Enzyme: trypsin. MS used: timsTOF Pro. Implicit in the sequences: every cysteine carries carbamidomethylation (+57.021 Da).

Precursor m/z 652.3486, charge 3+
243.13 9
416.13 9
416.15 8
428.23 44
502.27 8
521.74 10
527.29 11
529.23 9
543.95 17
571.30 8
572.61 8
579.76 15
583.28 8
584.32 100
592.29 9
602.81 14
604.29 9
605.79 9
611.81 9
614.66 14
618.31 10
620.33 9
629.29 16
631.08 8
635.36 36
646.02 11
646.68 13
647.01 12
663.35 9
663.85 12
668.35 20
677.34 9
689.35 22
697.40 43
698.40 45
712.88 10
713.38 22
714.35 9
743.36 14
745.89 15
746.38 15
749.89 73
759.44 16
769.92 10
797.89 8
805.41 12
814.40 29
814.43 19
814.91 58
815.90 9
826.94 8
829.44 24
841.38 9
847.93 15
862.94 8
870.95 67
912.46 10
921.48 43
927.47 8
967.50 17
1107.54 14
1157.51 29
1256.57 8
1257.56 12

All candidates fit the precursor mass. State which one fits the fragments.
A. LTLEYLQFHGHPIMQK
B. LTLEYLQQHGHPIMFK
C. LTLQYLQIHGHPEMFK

B

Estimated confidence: 0.99
Identified fragments: 611.81 (y10^2+), 620.33 (b5), 635.36 (y5), 668.35 (y11^2+), 749.89 (y12^2+), 814.40 (y13^2+), 829.44 (y7), 870.95 (y14^2+), 921.48 (y15^2+)